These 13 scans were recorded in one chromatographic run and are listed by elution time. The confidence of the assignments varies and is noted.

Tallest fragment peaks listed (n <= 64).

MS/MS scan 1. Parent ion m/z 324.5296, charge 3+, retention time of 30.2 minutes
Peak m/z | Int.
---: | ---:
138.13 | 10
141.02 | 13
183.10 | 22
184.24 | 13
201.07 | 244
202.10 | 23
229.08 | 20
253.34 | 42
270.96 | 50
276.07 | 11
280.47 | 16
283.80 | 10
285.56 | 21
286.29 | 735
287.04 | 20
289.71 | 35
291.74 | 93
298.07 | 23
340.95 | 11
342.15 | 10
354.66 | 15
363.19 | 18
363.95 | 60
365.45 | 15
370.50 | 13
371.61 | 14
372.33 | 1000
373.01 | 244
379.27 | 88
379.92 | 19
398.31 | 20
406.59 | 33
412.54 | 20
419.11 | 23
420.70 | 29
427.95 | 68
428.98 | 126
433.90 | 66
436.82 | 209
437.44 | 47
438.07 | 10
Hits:
* DLGRKRAGV	99%
Theoretical neutral mass: 970.5672 Da
Backbone bonds with an ion: 3 of 8
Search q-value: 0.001
Identified fragments:
m/z 201.07: a2
m/z 229.08: b2
m/z 372.33: y7^2+
m/z 427.95: b8^2+
m/z 428.98: y8^2+

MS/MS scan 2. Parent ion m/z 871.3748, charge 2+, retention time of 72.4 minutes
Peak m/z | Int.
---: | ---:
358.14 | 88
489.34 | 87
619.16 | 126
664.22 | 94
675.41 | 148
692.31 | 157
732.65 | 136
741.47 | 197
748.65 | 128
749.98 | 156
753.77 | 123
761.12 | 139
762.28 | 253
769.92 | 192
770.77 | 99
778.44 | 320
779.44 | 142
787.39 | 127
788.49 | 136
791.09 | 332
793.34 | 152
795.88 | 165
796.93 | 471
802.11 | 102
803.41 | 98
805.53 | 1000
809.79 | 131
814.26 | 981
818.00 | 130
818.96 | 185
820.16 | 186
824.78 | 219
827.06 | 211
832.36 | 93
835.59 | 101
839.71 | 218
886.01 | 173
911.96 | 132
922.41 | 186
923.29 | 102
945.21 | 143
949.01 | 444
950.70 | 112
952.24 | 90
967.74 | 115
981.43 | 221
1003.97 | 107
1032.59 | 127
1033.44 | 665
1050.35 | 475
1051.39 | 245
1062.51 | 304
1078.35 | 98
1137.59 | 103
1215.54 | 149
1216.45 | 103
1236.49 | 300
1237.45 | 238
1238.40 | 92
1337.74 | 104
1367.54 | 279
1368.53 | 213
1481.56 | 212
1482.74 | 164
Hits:
* DAGPWHEEQWMNKN	99%
Theoretical neutral mass: 1740.7315 Da
Backbone bonds with an ion: 12 of 13
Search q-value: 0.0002
Identified fragments:
m/z 358.14: y3-17
m/z 664.22: b6
m/z 692.31: y5
m/z 749.98: y11^2+
m/z 778.44: y12^2+
m/z 793.34: b7
m/z 803.41: y6-17
m/z 805.53: b13^2+
m/z 814.26: y13^2+
m/z 820.16: y6
m/z 922.41: b8
m/z 923.29: b8 M+1
m/z 949.01: y7
m/z 1033.44: b9-17
m/z 1050.35: b9
m/z 1051.39: b9 M+1
m/z 1078.35: y8
m/z 1215.54: y9
m/z 1216.45: y9 M+1
m/z 1236.49: b10
m/z 1237.45: b10 M+1
m/z 1367.54: b11
m/z 1368.53: b11 M+1
m/z 1481.56: b12
m/z 1482.74: b12 M+1

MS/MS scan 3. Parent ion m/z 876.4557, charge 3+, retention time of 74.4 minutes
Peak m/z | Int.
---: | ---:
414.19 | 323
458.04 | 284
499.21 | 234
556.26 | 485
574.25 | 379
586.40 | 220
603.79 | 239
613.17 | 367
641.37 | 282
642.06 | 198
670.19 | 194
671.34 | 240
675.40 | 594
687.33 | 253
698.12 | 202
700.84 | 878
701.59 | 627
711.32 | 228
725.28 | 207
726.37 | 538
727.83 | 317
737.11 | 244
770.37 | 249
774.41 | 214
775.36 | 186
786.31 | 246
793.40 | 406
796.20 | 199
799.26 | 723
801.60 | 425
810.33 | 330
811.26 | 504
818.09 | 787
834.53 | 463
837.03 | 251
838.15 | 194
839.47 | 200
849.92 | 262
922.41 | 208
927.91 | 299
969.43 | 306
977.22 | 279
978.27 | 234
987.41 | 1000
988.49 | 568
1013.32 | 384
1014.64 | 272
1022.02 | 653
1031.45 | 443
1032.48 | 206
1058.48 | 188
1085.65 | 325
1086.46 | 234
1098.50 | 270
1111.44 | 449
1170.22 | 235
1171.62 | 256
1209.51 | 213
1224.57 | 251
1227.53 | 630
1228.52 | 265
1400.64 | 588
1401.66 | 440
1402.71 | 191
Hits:
* (ac)-SSQLKSTWAPVPSTKPSQPC(cam)KIGT	90%
Theoretical neutral mass: 2626.3425 Da
Backbone bonds with an ion: 10 of 23
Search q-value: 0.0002
Identified fragments:
m/z 458.04: b4
m/z 586.40: b5
m/z 675.40: y6
m/z 700.84: y13^2+
m/z 774.41: b7
m/z 786.31: y7-17
m/z 799.26: y15^2+
m/z 818.09: b22^3+
m/z 834.53: y16^2+
m/z 837.03: b23^3+
m/z 927.91: y17^2+
m/z 977.22: b18^2+
m/z 987.41: y9
m/z 988.49: y9 M+1
m/z 1022.02: y19^2+
m/z 1031.45: b9
m/z 1032.48: b9 M+1
m/z 1085.65: y20^2+
m/z 1098.50: y10-17
m/z 1111.44: b10-17
m/z 1209.51: b11-18
m/z 1227.53: b11
m/z 1228.52: b11 M+1
m/z 1400.64: y13
m/z 1401.66: y13 M+1

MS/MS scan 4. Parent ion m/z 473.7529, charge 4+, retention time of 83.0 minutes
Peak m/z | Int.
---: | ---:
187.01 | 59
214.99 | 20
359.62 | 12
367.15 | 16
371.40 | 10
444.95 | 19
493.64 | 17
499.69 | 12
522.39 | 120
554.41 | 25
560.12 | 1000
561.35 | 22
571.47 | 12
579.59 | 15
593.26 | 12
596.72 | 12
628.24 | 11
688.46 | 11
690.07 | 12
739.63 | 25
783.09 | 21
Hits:
* DVISVEKTGEHFRLVY	90%
Theoretical neutral mass: 1890.9840 Da
Backbone bonds with an ion: 3 of 15
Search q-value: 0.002
Identified fragments:
m/z 187.01: a2
m/z 522.39: y13^3+
m/z 560.12: y14^3+
m/z 739.63: y12^2+
m/z 783.09: y13^2+

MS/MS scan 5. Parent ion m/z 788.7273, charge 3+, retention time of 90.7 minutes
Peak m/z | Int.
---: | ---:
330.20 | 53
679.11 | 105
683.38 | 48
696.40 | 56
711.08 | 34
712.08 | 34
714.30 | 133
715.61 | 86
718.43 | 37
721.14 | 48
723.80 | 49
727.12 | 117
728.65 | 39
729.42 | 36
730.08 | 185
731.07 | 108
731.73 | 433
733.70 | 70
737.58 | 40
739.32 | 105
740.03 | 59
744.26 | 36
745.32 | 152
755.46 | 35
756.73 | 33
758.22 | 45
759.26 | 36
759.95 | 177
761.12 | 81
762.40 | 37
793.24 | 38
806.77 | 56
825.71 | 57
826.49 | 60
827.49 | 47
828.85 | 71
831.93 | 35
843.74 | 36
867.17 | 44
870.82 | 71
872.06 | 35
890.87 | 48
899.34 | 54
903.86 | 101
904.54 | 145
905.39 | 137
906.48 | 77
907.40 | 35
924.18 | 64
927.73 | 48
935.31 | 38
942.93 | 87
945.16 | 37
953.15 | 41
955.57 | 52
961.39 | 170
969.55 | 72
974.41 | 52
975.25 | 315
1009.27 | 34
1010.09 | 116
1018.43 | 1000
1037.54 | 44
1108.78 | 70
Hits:
* DAIHNELIMNEEQIRNNPTL	99%
Theoretical neutral mass: 2363.1540 Da
Backbone bonds with an ion: 10 of 19
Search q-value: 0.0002
Identified fragments:
m/z 330.20: y3
m/z 679.11: b17^3+
m/z 714.30: y6
m/z 727.12: y18^3+
m/z 730.08: y12^2+
m/z 745.32: b19^3+
m/z 793.24: b7
m/z 903.86: b15^2+
m/z 955.57: y8
m/z 961.39: b16^2+
m/z 1018.43: b17^2+
m/z 1037.54: b9

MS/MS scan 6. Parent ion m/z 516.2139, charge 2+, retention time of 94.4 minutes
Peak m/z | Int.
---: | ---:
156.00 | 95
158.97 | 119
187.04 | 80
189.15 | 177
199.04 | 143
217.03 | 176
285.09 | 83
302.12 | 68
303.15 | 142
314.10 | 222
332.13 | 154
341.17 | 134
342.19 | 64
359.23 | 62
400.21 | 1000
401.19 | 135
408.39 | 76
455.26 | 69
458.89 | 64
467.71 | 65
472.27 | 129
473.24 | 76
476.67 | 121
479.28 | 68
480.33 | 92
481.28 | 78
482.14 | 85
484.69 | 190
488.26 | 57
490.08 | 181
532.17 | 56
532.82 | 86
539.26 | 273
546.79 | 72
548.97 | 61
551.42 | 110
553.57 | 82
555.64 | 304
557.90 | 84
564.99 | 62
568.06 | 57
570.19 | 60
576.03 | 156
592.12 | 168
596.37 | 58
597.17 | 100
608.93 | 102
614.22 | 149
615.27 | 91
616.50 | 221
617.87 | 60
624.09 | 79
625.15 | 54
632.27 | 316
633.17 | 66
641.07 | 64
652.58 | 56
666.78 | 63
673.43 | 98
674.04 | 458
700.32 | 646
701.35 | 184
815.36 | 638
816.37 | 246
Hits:
* DTDWNPFH	99%
Theoretical neutral mass: 1030.4145 Da
Backbone bonds with an ion: 6 of 7
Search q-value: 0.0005
Identified fragments:
m/z 156.00: y1
m/z 158.97: immonium W
m/z 189.15: a2
m/z 199.04: b2-18
m/z 217.03: b2
m/z 285.09: y2-18
m/z 303.15: y2
m/z 314.10: b3-18
m/z 332.13: b3
m/z 400.21: y3
m/z 401.19: y3 M+1
m/z 458.89: y7^2+
m/z 614.22: b5-18
m/z 632.27: b5
m/z 633.17: b5 M+1
m/z 700.32: y5
m/z 701.35: y5 M+1
m/z 815.36: y6
m/z 816.37: y6 M+1

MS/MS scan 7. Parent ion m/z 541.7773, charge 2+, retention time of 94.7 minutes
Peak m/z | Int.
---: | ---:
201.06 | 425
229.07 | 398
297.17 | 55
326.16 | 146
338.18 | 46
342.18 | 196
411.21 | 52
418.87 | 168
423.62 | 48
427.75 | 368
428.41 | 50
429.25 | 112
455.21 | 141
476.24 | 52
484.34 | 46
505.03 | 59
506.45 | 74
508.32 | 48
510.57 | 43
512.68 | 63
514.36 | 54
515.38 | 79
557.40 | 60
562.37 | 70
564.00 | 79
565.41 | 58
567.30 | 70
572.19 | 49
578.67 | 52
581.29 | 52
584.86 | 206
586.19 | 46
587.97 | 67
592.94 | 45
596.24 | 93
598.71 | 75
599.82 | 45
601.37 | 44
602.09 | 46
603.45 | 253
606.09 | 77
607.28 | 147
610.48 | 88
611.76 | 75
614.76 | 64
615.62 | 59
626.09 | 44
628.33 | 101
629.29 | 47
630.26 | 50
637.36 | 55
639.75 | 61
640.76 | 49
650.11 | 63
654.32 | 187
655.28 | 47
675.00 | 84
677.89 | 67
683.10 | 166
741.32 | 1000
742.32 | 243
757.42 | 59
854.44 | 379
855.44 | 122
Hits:
* DLLSQAEHGL	99%
Theoretical neutral mass: 1081.5404 Da
Backbone bonds with an ion: 6 of 9
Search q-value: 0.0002
Identified fragments:
m/z 201.06: a2
m/z 229.07: b2
m/z 326.16: y3
m/z 342.18: b3
m/z 411.21: b4-18
m/z 418.87: y8-18^2+
m/z 427.75: y8^2+
m/z 429.25: b4
m/z 455.21: y4
m/z 508.32: y5-18
m/z 557.40: b5
m/z 628.33: b6
m/z 629.29: b6 M+1
m/z 637.36: y6-17
m/z 654.32: y6
m/z 655.28: y6 M+1
m/z 741.32: y7
m/z 742.32: y7 M+1
m/z 757.42: b7
m/z 854.44: y8
m/z 855.44: y8 M+1

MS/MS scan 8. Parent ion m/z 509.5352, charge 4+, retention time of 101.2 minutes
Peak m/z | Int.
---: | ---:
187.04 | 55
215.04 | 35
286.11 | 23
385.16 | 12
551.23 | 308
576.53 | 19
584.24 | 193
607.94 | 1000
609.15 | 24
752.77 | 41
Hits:
* DVAVFPC(cam)VLKTVAAFNKR	60%
* something unlisted	40%
Identified fragments:
m/z 187.04: a2
m/z 215.04: b2
m/z 286.11: b3
m/z 385.16: b4
m/z 551.23: y14^3+
m/z 584.24: y15^3+
m/z 607.94: y16^3+
m/z 752.77: y13^2+

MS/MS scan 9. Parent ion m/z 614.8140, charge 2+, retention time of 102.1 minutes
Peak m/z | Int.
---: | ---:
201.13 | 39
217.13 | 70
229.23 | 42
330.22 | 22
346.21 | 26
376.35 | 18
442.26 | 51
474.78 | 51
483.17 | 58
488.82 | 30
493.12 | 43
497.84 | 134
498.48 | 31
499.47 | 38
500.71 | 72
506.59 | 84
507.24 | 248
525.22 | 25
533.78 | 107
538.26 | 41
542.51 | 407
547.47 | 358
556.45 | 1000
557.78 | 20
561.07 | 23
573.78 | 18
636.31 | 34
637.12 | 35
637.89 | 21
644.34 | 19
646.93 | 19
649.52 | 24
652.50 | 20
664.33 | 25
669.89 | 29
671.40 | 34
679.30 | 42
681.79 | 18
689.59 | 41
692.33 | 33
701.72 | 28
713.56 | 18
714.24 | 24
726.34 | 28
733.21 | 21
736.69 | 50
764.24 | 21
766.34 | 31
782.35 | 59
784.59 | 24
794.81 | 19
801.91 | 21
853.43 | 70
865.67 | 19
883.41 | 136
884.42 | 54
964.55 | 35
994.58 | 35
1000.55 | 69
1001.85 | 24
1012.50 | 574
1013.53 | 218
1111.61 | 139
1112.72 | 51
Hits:
* DLFSRYTEVV	99%
Theoretical neutral mass: 1227.6136 Da
Backbone bonds with an ion: 7 of 9
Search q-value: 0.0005
Identified fragments:
m/z 201.13: a2
m/z 217.13: y2
m/z 229.23: b2
m/z 346.21: y3
m/z 497.84: b8-18^2+
m/z 507.24: b8^2+
m/z 547.47: b9-18^2+
m/z 556.45: b9^2+
m/z 766.34: y6
m/z 782.35: b6
m/z 853.43: y7
m/z 883.41: b7
m/z 884.42: b7 M+1
m/z 1000.55: y8
m/z 1012.50: b8
m/z 1013.53: b8 M+1
m/z 1111.61: b9
m/z 1112.72: b9 M+1

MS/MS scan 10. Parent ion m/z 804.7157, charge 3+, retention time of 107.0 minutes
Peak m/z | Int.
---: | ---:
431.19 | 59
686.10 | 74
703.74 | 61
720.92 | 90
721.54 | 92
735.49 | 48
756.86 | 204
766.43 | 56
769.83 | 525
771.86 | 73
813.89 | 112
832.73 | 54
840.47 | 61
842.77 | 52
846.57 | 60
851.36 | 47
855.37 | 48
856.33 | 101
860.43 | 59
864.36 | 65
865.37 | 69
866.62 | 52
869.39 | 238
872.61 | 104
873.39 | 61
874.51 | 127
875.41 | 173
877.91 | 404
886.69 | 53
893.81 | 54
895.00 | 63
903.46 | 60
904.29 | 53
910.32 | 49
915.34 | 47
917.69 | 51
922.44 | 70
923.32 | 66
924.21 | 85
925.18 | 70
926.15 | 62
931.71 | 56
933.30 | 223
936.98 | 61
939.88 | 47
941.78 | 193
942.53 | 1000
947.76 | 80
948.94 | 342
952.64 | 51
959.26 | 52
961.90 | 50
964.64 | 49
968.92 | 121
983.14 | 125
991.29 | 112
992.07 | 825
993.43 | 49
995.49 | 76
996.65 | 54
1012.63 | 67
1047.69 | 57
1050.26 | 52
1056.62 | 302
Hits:
* DGEEVEQNAANLFYESLKERA	90%
Theoretical neutral mass: 2411.1241 Da
Backbone bonds with an ion: 7 of 20
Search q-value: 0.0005
Identified fragments:
m/z 431.19: b4
m/z 720.92: y12^2+
m/z 756.86: y13^2+
m/z 813.89: y14^2+
m/z 877.91: y15^2+
m/z 941.78: y16^2+
m/z 991.29: y17^2+
m/z 995.49: y8
m/z 996.65: y8 M+1

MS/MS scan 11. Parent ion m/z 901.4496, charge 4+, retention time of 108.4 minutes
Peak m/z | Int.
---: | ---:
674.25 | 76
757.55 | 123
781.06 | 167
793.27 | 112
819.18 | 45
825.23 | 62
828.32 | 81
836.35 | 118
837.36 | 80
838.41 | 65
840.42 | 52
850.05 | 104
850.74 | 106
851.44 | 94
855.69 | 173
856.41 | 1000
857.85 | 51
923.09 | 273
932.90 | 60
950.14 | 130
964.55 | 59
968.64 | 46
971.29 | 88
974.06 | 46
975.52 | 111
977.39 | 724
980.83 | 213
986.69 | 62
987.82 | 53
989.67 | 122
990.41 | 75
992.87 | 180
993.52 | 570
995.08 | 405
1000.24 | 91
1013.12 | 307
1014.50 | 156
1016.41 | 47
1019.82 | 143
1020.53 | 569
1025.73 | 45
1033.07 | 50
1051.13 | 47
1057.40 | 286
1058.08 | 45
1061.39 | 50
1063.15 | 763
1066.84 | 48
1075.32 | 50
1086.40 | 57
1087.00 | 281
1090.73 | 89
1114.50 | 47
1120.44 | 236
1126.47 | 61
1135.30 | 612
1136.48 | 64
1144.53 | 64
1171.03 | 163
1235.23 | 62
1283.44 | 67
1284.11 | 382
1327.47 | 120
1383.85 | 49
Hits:
* DETAQEYLSPEAPALPWKEVTARVIKAESSSEA	90%
Theoretical neutral mass: 3601.7788 Da
Backbone bonds with an ion: 13 of 32
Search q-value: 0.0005
Identified fragments:
m/z 674.25: b6
m/z 781.06: y22^3+
m/z 856.41: y24^3+
m/z 923.09: y26^3+
m/z 950.14: b17^2+
m/z 975.52: b26^3+
m/z 977.39: y27^3+
m/z 1020.53: y10
m/z 1051.13: y19^2+
m/z 1063.15: y29^3+
m/z 1087.00: y20^2+ or y30^3+
m/z 1120.44: y31^3+
m/z 1135.30: y21^2+
m/z 1171.03: y22^2+
m/z 1235.23: y23^2+
m/z 1284.11: y24^2+
m/z 1327.47: y25^2+
m/z 1383.85: y26^2+

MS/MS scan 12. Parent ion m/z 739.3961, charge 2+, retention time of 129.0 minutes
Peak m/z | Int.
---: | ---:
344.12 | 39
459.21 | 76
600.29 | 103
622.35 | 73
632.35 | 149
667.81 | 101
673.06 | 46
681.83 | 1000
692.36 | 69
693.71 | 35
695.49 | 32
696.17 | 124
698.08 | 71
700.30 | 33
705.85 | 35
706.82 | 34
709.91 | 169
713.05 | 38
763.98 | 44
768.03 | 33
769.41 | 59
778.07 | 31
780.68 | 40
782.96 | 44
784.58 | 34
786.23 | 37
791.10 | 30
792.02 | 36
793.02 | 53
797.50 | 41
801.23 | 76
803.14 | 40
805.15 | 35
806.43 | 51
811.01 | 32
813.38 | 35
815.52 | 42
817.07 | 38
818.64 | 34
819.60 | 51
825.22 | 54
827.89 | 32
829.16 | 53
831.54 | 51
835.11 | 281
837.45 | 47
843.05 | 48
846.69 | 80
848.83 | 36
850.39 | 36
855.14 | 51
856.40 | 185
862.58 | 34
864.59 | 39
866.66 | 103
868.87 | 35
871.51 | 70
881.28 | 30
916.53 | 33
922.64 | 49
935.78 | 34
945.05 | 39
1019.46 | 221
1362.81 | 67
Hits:
* DVLSRWVYPFVP	85%
* something unlisted	15%
Theoretical neutral mass: 1476.7765 Da
Backbone bonds with an ion: 2 of 11
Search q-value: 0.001
Identified fragments:
m/z 344.12: y3-18
m/z 459.21: y4
m/z 622.35: y5
m/z 632.35: y10^2+ or b10^2+
m/z 681.83: y11^2+ or b11^2+
m/z 856.40: b7
m/z 1019.46: b8

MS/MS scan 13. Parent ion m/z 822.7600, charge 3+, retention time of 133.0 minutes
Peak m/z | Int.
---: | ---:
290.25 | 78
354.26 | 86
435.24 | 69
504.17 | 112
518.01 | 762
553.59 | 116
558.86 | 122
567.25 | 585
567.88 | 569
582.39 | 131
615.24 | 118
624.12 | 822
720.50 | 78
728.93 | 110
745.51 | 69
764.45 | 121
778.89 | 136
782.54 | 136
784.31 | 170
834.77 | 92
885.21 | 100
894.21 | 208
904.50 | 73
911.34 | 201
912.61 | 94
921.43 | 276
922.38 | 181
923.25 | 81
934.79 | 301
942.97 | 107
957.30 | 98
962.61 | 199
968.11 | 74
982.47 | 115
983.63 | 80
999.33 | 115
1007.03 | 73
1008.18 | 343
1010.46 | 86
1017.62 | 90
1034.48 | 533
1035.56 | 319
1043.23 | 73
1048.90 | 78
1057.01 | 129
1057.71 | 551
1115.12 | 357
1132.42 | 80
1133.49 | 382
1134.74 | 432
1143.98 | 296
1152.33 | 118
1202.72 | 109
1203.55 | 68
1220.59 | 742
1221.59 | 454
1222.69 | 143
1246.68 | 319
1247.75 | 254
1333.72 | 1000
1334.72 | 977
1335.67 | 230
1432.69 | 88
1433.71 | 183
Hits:
* DSLKEAYNLVLPIVETVEVDGY	90%
Theoretical neutral mass: 2465.2577 Da
Backbone bonds with an ion: 9 of 21
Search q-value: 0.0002
Identified fragments:
m/z 354.26: y3
m/z 435.24: y4-18
m/z 518.01: b9^2+
m/z 567.25: b10^2+
m/z 624.12: b11^2+
m/z 728.93: b13^2+
m/z 778.89: b14^2+
m/z 904.50: b8-17
m/z 911.34: y8
m/z 921.43: b8
m/z 922.38: b8 M+1
m/z 942.97: b17^2+
m/z 1010.46: y9
m/z 1034.48: b9
m/z 1035.56: b9 M+1
m/z 1057.01: b19^2+
m/z 1132.42: y20^2+
m/z 1133.49: b10
m/z 1220.59: y11
m/z 1221.59: y11 M+1
m/z 1246.68: b11
m/z 1247.75: b11 M+1
m/z 1333.72: y12
m/z 1334.72: y12 M+1
m/z 1432.69: y13

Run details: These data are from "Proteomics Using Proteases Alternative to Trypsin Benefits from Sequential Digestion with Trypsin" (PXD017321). The sample originates from Schizosaccharomyces pombe OY26. Recorded for this sample: strain: oy26; material: whole cell lysate; extract: in-gel digest with AspN. Enzyme used for proteolysis: Asp-N. The mass spectrometer used was LTQ Orbitrap Elite, with CID as the fragmentation method. Expect fragment mass errors of up to 0.5 m/z.